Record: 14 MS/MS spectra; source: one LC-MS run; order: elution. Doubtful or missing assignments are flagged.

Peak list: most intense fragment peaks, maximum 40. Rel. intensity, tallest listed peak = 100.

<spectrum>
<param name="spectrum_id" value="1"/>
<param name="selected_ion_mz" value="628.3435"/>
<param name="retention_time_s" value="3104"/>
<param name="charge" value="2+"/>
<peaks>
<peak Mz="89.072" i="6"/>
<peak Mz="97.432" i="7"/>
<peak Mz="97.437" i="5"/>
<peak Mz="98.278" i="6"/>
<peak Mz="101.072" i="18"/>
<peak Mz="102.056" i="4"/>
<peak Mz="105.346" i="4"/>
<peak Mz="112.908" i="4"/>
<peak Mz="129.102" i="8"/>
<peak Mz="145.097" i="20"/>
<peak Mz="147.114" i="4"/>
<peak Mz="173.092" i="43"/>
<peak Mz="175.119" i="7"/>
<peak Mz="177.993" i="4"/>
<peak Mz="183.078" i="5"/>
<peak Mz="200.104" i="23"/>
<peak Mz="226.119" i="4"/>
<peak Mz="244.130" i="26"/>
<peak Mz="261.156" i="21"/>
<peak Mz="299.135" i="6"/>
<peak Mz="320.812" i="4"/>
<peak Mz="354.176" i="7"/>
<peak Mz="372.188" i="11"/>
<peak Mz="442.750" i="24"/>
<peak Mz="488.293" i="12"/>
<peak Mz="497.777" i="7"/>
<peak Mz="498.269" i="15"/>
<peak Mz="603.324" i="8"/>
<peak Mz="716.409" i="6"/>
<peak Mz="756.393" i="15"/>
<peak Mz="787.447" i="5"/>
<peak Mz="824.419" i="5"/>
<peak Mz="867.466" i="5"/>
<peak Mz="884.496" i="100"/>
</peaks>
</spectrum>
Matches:
* TAAQPALDANRK (prob. 0.99)
Fragment assignments: Imm-Q 101.07 | y1-H2O 129.10 | a2 145.10 | y1 147.11 | b2 173.09 | int AQ 200.10 | b3-H2O 226.12 | b3 244.13 | b4-H2O 354.18 | b4 372.19 | y8^2 442.75 | y4 488.29 | y9-H2O^2 497.78 | y9-NH3^2 498.27 | y5 603.32 | y6 716.41 | y7 787.45 | y8-NH3 867.47 | y8 884.50

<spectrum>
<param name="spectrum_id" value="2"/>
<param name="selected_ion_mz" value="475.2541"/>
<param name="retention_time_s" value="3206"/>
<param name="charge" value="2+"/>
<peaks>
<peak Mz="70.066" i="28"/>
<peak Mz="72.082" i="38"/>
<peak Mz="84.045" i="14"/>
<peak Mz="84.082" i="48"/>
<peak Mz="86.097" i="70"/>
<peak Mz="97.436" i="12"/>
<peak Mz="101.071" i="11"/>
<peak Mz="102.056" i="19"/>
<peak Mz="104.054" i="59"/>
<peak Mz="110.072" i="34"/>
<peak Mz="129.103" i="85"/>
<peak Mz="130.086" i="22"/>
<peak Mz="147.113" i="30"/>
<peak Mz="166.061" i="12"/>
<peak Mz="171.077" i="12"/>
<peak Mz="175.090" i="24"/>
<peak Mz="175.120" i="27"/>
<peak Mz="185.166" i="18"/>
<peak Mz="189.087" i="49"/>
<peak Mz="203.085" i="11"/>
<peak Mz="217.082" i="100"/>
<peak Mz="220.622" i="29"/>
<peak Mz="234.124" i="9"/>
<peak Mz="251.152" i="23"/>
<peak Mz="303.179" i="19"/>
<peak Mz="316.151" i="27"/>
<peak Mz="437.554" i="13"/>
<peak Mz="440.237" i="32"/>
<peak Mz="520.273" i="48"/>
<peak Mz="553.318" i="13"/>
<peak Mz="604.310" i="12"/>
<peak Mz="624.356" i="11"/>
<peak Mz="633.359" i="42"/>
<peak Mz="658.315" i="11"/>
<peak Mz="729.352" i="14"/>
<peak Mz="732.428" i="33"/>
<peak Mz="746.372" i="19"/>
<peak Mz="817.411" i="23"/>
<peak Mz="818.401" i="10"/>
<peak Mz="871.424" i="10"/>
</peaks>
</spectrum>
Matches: no peptide assigned

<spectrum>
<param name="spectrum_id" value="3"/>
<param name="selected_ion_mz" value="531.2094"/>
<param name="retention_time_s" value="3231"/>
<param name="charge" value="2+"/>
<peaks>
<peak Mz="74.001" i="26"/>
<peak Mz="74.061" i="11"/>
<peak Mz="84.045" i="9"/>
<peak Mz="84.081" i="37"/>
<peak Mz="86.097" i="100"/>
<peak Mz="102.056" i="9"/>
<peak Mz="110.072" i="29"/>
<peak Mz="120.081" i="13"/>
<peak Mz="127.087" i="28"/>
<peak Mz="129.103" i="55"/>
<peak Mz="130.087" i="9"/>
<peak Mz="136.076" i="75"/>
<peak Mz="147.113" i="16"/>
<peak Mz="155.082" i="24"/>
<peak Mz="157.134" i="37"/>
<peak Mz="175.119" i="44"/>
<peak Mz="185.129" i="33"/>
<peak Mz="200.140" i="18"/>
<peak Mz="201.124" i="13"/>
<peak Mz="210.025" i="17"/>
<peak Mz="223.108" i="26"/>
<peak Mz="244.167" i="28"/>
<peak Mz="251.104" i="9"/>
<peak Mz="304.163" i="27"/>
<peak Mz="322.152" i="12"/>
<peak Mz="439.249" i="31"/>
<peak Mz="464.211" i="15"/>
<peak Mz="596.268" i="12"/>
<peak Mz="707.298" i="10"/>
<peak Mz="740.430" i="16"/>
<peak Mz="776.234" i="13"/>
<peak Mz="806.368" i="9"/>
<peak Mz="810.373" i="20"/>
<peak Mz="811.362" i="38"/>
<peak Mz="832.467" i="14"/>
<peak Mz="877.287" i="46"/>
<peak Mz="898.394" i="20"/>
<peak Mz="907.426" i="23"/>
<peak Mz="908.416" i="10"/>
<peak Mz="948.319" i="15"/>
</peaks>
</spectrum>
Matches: unidentified

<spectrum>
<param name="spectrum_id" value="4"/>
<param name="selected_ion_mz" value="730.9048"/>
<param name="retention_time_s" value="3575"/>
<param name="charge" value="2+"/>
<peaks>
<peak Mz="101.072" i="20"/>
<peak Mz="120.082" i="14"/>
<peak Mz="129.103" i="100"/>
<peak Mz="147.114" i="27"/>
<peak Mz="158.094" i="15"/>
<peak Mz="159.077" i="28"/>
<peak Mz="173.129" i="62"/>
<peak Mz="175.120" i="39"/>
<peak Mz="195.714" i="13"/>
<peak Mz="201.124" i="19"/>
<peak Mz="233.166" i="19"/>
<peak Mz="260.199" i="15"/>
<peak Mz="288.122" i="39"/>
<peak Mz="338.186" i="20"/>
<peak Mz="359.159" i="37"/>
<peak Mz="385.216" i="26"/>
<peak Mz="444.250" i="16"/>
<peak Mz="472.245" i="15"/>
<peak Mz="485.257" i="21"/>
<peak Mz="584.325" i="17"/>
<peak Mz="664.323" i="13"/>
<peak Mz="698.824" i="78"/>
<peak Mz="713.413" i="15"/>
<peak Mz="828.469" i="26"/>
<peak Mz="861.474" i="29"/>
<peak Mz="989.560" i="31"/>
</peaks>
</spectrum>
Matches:
* TGEALKTEENKIK (prob. 0.99)
Fragment assignments: y1-H2O 129.10 | y1 147.11 | b2 159.08 | y2 260.20 | b3 288.12 | b4 359.16 | a5 444.25 | b5 472.25 | y7 861.47

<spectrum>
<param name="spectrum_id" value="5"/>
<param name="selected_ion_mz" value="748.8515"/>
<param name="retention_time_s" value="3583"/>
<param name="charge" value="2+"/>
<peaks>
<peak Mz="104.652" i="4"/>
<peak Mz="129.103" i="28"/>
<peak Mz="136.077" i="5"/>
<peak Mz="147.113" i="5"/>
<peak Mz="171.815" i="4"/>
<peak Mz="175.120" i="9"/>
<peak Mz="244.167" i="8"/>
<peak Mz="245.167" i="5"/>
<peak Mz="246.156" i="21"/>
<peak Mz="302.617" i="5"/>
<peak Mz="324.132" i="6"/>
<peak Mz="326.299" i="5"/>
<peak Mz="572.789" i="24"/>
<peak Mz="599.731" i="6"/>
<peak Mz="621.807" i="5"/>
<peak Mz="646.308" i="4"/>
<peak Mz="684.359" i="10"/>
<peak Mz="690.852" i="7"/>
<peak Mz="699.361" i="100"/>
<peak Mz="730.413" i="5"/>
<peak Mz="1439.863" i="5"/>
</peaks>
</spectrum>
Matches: no reliable match

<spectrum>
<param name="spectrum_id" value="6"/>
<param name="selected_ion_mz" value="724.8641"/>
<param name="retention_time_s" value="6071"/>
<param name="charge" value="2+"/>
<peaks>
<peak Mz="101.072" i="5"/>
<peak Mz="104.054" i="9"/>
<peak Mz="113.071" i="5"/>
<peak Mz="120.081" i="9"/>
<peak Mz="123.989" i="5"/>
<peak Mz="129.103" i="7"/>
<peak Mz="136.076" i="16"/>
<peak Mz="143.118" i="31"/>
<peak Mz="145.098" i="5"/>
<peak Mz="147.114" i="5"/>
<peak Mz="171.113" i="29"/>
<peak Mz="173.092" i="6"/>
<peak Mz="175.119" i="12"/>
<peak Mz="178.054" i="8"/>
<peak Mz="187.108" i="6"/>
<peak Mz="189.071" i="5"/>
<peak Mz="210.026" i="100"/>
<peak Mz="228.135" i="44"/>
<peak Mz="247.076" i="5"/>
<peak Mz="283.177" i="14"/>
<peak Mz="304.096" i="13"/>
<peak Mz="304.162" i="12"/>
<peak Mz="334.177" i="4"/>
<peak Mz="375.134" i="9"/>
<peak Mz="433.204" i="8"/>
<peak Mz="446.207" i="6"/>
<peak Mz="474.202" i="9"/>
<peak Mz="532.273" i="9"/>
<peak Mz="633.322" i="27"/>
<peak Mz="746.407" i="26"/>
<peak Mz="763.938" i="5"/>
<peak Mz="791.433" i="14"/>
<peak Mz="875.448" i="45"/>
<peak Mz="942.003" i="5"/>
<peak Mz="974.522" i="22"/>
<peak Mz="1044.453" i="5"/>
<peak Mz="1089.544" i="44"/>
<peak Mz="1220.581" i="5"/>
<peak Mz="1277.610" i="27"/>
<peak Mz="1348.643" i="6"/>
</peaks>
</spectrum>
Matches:
* VAGMDVELTVEER with an M+1 precursor (prob. 0.90)
Fragment assignments: Imm-M 104.05 | a2 143.12 | b2 171.11 | y1 175.12 | int GM 189.07 | b3 228.14 | int MD 247.08 | int GMD 304.10 | y2 304.16 | int AGMD 375.13 | y3 433.20 | a5 446.21 | b5 474.20 | y4 532.27 | y5 633.32 | y6 746.41 | y7 875.45 | y8 974.52 | y9 1089.54 | y10 1220.58 | y11 1277.61 | y12 1348.64

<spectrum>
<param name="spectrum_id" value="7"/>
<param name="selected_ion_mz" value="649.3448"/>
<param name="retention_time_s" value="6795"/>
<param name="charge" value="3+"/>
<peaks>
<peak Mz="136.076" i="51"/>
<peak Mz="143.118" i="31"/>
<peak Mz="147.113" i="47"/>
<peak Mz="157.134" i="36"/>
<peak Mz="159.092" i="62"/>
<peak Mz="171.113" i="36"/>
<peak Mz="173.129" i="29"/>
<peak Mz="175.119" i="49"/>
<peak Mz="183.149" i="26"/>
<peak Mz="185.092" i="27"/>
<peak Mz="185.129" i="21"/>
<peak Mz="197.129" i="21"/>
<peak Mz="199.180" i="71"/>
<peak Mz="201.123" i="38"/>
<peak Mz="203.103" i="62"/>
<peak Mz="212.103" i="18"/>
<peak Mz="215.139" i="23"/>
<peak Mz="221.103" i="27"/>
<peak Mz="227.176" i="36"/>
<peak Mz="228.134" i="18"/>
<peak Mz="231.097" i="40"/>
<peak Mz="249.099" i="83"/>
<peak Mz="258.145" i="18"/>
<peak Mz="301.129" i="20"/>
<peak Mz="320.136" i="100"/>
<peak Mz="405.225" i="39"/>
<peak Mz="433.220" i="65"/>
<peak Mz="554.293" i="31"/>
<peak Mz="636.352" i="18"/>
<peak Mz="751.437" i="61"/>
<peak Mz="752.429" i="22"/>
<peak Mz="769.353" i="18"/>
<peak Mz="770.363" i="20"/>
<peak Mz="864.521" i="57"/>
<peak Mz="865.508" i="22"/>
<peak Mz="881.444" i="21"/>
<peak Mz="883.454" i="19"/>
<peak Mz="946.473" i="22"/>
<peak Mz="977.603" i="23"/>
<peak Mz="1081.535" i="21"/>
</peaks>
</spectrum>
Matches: unidentified

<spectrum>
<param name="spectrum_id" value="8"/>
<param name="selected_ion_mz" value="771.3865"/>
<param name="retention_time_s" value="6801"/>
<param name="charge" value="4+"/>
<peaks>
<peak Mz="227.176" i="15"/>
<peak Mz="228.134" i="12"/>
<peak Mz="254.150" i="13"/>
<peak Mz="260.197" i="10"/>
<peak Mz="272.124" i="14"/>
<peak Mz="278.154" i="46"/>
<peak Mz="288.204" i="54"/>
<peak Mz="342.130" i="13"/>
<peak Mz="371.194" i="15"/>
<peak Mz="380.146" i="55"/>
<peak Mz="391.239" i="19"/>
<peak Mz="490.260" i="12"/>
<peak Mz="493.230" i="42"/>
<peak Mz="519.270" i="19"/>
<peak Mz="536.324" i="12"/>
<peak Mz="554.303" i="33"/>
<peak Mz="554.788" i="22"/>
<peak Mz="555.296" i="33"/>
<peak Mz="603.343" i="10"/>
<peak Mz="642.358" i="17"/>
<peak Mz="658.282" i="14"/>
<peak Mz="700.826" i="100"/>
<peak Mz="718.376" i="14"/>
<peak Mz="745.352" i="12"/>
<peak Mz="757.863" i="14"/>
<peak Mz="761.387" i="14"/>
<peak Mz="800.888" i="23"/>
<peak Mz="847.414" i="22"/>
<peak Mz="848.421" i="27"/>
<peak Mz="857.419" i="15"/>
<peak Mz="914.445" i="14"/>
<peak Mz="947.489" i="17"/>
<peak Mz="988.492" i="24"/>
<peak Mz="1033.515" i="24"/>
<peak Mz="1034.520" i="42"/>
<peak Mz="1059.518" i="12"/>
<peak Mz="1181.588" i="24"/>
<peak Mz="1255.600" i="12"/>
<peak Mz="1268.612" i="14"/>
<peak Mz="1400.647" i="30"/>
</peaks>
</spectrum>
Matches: no confident match

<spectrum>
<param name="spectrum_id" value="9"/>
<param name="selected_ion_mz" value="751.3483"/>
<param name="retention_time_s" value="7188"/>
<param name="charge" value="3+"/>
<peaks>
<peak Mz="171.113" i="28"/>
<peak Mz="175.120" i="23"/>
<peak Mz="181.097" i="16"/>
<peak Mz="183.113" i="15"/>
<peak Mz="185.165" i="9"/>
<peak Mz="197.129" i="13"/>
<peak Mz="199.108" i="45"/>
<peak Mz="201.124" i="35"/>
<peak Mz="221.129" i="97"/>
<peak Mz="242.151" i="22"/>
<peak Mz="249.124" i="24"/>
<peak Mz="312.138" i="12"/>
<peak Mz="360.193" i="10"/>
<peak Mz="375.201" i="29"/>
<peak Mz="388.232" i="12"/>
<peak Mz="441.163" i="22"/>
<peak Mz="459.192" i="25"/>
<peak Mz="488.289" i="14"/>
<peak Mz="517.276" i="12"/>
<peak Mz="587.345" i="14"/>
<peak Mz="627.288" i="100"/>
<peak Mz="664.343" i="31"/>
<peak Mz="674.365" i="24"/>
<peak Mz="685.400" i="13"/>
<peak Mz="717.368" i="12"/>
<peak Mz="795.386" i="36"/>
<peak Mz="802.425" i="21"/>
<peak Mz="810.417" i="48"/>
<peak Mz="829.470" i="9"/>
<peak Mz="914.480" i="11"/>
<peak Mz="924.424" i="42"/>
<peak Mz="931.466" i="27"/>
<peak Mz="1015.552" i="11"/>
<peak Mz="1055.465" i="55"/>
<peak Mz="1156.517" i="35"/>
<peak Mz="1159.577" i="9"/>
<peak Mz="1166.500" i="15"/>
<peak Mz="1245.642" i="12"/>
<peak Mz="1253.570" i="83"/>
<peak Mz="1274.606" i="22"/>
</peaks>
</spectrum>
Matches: none found

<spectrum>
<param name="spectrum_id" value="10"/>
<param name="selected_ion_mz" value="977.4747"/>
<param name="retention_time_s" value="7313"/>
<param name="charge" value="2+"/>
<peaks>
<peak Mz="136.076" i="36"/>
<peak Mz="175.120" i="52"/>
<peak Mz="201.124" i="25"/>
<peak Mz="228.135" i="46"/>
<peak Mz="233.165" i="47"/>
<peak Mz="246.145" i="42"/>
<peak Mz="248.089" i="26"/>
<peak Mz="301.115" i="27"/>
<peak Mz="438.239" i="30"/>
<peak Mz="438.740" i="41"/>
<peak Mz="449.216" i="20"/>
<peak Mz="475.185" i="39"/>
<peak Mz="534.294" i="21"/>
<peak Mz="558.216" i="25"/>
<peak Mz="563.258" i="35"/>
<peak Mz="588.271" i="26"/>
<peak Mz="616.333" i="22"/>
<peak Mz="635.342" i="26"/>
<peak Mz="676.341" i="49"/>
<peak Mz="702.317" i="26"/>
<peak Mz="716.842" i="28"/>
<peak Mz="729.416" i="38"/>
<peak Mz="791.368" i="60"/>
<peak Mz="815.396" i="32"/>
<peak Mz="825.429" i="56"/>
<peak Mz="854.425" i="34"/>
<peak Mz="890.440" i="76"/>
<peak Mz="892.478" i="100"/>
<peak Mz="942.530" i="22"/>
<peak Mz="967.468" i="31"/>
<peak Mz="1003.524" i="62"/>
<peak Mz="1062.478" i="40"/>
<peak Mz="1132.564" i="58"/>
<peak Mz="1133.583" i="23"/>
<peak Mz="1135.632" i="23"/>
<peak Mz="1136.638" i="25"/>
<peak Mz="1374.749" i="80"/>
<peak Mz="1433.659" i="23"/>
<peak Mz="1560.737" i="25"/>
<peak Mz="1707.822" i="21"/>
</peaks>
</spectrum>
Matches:
* GVTTKELYPDFDLNLND (prob. 0.90)
Fragment assignments: Imm-Y 136.08 | y2 248.09 | int PDFD 475.19 | int KELY 534.29 | int PDFDL 588.27 | b6 616.33 | int PDFDLN 702.32 | b7 729.42 | b8 892.48 | y9 1062.48

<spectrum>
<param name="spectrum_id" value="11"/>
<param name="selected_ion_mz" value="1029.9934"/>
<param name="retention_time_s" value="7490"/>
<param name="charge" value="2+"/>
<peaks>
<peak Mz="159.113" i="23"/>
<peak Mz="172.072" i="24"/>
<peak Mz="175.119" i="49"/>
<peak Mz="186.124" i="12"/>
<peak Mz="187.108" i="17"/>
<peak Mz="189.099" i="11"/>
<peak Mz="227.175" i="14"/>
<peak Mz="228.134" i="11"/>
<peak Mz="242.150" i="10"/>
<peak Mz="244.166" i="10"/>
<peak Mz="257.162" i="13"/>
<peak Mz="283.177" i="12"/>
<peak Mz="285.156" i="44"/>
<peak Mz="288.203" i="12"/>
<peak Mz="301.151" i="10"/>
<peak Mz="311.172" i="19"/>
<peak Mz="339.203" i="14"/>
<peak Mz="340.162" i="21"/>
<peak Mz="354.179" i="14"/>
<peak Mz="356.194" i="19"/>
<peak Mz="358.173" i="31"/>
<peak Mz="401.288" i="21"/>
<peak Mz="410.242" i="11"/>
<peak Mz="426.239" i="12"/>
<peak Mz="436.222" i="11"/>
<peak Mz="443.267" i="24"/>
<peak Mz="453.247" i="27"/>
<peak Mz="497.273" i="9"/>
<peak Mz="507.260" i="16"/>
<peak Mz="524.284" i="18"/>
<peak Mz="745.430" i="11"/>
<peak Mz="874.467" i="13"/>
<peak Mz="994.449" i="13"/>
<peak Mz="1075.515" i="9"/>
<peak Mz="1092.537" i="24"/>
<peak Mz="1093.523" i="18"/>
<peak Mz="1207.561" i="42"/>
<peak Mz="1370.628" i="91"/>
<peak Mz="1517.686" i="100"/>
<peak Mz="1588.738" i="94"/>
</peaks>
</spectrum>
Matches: no reliable match

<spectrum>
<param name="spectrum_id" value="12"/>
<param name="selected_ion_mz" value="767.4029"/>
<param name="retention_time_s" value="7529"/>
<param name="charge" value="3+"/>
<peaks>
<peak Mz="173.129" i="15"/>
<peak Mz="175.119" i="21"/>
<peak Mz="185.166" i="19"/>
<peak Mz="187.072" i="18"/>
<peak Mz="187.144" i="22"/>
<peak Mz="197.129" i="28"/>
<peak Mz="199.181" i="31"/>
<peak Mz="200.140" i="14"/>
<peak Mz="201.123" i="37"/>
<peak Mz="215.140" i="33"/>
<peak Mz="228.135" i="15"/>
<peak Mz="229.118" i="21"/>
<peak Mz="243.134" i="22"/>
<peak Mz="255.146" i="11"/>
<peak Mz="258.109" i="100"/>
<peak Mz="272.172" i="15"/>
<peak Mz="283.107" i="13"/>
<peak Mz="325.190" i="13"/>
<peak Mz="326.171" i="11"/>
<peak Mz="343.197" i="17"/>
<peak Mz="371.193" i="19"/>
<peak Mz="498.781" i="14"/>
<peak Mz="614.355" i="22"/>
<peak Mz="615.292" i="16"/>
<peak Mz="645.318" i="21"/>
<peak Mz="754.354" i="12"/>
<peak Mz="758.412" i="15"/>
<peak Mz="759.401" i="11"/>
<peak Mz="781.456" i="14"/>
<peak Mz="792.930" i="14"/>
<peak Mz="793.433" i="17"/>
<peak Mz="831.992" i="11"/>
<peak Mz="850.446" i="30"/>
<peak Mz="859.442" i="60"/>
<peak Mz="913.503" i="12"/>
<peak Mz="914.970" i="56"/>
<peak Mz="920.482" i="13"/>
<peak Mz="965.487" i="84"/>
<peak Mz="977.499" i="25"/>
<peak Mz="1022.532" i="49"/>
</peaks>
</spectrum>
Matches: none found

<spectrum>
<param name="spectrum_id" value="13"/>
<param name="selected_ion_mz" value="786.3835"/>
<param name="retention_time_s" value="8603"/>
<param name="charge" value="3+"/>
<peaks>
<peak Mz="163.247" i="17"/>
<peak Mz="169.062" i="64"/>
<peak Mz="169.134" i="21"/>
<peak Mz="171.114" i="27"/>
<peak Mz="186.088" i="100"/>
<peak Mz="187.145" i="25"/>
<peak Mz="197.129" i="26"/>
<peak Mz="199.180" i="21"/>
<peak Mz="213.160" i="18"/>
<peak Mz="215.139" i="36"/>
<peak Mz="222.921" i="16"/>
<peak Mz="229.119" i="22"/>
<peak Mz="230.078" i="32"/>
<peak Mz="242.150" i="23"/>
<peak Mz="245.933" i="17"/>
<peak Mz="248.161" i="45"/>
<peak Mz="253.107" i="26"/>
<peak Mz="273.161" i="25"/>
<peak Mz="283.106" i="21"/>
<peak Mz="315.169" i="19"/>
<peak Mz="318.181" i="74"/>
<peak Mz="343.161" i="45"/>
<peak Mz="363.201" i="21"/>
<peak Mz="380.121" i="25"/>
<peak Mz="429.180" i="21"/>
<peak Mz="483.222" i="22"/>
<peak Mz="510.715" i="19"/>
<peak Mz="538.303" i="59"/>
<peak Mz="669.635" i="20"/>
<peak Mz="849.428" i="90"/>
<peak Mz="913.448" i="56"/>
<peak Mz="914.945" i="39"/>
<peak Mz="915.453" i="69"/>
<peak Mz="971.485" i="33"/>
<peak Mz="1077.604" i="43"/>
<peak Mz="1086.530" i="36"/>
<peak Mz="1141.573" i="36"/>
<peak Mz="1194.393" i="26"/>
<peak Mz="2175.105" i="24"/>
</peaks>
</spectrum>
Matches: none found

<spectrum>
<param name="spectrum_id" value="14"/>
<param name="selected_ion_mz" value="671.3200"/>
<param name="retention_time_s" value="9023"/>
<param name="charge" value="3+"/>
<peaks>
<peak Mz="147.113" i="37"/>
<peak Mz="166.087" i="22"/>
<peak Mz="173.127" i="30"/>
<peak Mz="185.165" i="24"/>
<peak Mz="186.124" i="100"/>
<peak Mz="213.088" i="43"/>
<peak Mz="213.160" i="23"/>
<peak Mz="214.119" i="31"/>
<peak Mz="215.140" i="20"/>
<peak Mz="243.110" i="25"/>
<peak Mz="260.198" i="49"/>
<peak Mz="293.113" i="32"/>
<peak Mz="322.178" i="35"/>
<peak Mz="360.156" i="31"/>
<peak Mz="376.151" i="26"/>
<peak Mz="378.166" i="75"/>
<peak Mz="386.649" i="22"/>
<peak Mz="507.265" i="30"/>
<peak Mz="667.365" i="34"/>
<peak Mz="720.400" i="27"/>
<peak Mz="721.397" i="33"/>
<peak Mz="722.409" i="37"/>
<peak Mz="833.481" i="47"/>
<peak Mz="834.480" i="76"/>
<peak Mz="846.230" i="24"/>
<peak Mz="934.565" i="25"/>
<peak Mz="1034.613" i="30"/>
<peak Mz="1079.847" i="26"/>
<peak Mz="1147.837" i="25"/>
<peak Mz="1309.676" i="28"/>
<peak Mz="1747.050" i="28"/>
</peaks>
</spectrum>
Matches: not identified

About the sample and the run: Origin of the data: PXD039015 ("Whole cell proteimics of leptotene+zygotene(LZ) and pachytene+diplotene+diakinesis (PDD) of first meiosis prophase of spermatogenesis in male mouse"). Organism of origin: Mus musculus. Digestion of the proteins employed trypsin. The fragmentation method was HCD, and the measurements were made on Q Exactive Plus.